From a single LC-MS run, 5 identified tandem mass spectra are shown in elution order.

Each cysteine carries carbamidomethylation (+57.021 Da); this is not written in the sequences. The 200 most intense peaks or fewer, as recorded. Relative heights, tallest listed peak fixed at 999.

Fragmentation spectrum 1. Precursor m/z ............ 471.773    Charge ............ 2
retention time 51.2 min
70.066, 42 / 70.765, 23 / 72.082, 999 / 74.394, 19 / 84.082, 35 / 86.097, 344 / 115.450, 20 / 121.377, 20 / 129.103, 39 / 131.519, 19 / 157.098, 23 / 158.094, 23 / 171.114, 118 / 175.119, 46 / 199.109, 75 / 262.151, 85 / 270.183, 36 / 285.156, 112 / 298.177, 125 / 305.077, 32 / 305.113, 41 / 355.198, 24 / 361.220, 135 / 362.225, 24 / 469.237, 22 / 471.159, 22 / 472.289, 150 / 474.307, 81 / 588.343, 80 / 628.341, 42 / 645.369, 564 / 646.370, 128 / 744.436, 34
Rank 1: (+27.99)-GLVGNIVSR, 0.90
Precursor neutral mass: 941.531 Da
Assignments: 175.12 is y1, 262.15 is y2, 361.22 is y3, 474.31 is y4, 588.34 is y5, 645.37 is y6, 744.44 is y7, 199.11 is b2, 298.18 is b3, 355.20 is b4, 469.24 is b5, 158.09 is y1-NH3, 628.34 is y6-NH3, 171.11 is a2, 270.18 is a3, 129.10 is internal-VG-CO, 157.10 is internal-VG, 285.16 is internal-GNI, 72.08 is imm V, 86.10 is imm L/I, 362.23 is y3 M+1, 646.37 is y6 M+1

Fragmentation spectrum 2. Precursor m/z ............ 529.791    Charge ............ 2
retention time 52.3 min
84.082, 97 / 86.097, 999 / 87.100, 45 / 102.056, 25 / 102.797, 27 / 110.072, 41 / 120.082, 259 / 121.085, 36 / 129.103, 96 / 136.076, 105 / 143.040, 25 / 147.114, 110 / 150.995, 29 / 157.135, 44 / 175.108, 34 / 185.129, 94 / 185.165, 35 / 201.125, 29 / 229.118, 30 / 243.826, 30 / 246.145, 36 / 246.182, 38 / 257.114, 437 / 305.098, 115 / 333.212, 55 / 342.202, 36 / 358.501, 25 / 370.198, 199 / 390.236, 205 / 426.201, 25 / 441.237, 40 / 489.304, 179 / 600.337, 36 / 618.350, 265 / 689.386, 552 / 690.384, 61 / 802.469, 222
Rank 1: (+27.99)-EVLAEVGSVK, 0.90
Precursor neutral mass: 1057.567 Da
Assignments: 147.11 is y1, 246.18 is y2, 333.21 is y3, 390.24 is y4, 489.30 is y5, 618.35 is y6, 689.39 is y7, 802.47 is y8, 257.11 is b2, 370.20 is b3, 441.24 is b4, 129.10 is y1-H2O, 600.34 is y6-H2O, 229.12 is a2, 342.20 is a3, 157.14 is internal-LA-CO, 185.13 is internal-LA, 84.08 is imm K-NH3, 86.10 is imm L/I, 102.06 is imm E, 87.10 is imm L/I M+1, 690.38 is y7 M+1

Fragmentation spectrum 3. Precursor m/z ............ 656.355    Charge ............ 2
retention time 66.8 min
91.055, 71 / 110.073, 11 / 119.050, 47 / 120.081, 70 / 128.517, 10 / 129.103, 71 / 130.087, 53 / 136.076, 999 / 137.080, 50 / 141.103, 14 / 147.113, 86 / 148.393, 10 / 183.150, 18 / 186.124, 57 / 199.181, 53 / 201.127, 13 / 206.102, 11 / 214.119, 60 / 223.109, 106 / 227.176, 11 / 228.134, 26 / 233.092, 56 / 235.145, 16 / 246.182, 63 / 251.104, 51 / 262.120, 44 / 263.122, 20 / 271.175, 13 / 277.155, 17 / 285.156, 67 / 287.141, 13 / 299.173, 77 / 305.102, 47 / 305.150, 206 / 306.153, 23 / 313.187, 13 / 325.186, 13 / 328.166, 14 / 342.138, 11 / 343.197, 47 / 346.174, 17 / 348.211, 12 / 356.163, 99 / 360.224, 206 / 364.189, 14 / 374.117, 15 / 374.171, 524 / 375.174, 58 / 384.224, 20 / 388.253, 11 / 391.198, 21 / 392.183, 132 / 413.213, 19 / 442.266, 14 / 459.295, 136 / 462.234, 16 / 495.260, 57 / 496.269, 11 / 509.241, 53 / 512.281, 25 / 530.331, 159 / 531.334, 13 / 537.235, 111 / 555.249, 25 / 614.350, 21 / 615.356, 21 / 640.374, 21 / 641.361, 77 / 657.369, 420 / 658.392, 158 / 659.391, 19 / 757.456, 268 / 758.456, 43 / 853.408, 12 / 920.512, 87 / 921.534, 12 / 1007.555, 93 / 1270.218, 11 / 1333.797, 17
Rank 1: (+27.99)-LYSYVQAVNVK, 0.85
Precursor neutral mass: 1310.695 Da
Assignments: 147.11 is y1, 246.18 is y2, 360.22 is y3, 459.30 is y4, 530.33 is y5, 658.39 is y6, 757.46 is y7, 920.51 is y8, 1007.56 is y9, 305.15 is b2, 392.18 is b3, 555.25 is b4, 853.41 is b7, 129.10 is y1-H2O, 130.09 is y1-NH3, 343.20 is y3-NH3, 442.27 is y4-NH3, 641.36 is y6-NH3, 287.14 is b2-H2O, 374.17 is b3-H2O, 537.24 is b4-H2O, 277.16 is a2, 364.19 is a3, 186.12 is internal-VN-CO, 214.12 is internal-VN, 223.11 is internal-YS-CO, 228.13 is internal-VQ, 233.09 is internal-YS-H2O, 251.10 is internal-YS, 285.16 is internal-AVN, 299.17 is internal-VQA, 313.19 is internal-VNV, 384.22 is internal-AVNV, 391.20 is internal-YVQ, 413.21 is internal-QAVN, 462.23 is internal-YVQA, 136.08 is imm Y, 137.08 is imm Y M+1, 306.15 is b2 M+1, 375.17 is b3-H2O M+1, 531.33 is y5 M+1, 659.39 is y6 M+1, 758.46 is y7 M+1

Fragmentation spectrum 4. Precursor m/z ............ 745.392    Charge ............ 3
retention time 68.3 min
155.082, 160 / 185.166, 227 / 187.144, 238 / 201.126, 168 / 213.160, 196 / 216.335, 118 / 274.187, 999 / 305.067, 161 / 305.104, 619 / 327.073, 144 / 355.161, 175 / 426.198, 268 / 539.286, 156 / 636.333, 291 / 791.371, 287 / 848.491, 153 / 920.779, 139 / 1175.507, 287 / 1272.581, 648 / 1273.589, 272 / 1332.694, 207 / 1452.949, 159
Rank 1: VIPLPAGEAIPGPTESEWDVR at M+1, 0.90
Precursor neutral mass: 2233.154 Da (M+1 peak)
Assignments: 274.19 is y2, 791.37 is y6, 1272.58 is y11, 213.16 is b2, 848.49 is b9, 185.17 is a2, 155.08 is internal-PG, 355.16 is internal-PAGE, 426.20 is internal-PAGEA, 539.29 is internal-PAGEAI, 1273.59 is y11 M+1

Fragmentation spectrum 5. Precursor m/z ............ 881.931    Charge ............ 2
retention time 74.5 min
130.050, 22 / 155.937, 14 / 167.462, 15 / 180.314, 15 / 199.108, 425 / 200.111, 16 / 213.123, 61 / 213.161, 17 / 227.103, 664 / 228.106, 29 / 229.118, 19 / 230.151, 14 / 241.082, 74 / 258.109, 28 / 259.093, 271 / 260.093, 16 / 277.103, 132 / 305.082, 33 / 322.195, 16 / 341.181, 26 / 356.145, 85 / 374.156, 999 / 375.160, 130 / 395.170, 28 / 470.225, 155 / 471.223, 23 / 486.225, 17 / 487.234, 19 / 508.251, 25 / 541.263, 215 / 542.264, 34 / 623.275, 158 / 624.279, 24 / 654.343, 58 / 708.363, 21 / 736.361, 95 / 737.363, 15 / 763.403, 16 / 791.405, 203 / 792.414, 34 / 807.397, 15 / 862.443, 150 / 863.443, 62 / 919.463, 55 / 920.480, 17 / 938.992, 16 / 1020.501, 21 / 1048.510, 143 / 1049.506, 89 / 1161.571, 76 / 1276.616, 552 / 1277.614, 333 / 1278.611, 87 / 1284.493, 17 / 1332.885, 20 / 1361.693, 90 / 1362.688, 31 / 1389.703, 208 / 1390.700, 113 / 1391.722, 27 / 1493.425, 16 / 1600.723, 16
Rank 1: (+27.99)-AIQEAIHAGEIDIPEE, 0.90
Precursor neutral mass: 1761.847 Da
Assignments: 277.10 is y2, 374.16 is y3, 213.12 is b2, 341.18 is b3, 470.23 is b4, 541.26 is b5, 654.34 is b6, 791.41 is b7, 862.44 is b8, 919.46 is b9, 1048.51 is b10, 1276.62 is b12, 1389.70 is b13, 130.05 is y1-H2O, 259.09 is y2-H2O, 356.15 is y3-H2O, 199.11 is internal-PE-CO, 227.10 is internal-PE, 229.12 is internal-ID, 258.11 is internal-QE, 395.17 is internal-HAGE, 200.11 is internal-PE-CO M+1, 228.11 is internal-PE M+1, 260.09 is y2-H2O M+1, 375.16 is y3 M+1, 471.22 is b4 M+1, 542.26 is b5 M+1, 792.41 is b7 M+1, 863.44 is b8 M+1, 1049.51 is b10 M+1, 1277.61 is b12 M+1, 1278.61 is b12 M+2, 1390.70 is b13 M+1

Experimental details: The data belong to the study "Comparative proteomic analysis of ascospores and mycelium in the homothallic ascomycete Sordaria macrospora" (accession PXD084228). The sample derives from Sordaria macrospora. Sample conditions: genotype: wild type; medium: SWG medium. Protease used: trypsin. Instrument used: Q Exactive HF. Fragmentation used: HCD.